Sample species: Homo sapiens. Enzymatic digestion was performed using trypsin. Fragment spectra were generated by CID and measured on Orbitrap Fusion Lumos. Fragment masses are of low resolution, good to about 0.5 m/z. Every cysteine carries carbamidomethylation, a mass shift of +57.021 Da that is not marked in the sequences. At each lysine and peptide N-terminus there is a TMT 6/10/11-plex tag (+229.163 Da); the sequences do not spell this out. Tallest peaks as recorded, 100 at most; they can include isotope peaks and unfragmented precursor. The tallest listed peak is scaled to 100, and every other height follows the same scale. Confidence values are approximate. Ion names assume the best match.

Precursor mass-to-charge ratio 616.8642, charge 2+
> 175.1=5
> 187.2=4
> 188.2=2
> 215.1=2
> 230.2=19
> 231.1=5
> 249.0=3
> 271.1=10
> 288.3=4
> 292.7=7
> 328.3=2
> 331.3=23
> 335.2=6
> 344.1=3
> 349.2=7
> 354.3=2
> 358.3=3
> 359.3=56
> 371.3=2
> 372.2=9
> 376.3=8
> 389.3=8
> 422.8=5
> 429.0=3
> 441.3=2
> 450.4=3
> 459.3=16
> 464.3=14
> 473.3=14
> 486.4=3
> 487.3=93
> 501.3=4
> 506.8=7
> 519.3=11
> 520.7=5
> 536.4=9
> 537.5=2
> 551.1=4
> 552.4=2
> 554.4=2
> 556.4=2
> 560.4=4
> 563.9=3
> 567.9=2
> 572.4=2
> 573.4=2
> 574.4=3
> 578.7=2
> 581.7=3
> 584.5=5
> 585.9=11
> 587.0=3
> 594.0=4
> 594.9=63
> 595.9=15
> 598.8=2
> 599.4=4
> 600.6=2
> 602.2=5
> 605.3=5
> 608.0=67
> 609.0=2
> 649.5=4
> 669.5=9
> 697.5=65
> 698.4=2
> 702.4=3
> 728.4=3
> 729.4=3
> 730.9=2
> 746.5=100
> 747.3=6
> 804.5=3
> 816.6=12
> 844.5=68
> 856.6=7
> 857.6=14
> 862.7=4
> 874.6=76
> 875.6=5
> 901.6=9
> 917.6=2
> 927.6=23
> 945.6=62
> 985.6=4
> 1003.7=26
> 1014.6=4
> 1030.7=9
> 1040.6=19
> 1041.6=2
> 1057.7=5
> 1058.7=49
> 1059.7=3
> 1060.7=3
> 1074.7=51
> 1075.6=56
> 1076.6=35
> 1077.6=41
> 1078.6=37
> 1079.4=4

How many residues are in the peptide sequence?
Length: 8 residues.

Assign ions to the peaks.
y1 at 175.1 | y2 at 288.3 | a1 at 331.3 | b1 at 359.3 | y3-H2O at 371.3 | y3-NH3 at 372.2 | y3 at 389.3 | a2 at 459.3 | b2 at 487.3 | y4-NH3 at 519.3 | y4 at 536.4 | y4 isotope at 537.5 | a3 at 556.4 | b3 at 584.5 | precursor-H2O++ at 608.0 | y5 at 649.5 | a4 at 669.5 | b4 at 697.5 | b4 isotope at 698.4 | y6 at 746.5 | a5 at 816.6 | b5 at 844.5 | y7-H2O at 856.6 | y7-NH3 at 857.6 | y7 at 874.6 | y7 isotope at 875.6 | a6 at 917.6 | b6-H2O at 927.6 | b6 at 945.6 | a7 at 1030.7 | b7-H2O at 1040.6 | b7 at 1058.7 | b7 isotope at 1059.7

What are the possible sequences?
EQPLFTLR - 0.99

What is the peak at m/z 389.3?
The identity of the m/z 389.3 peak is y3: the last 3 residues (TLR), charge 1+.

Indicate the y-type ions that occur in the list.
y1, y2, y3, y4, y5, y6 and y7.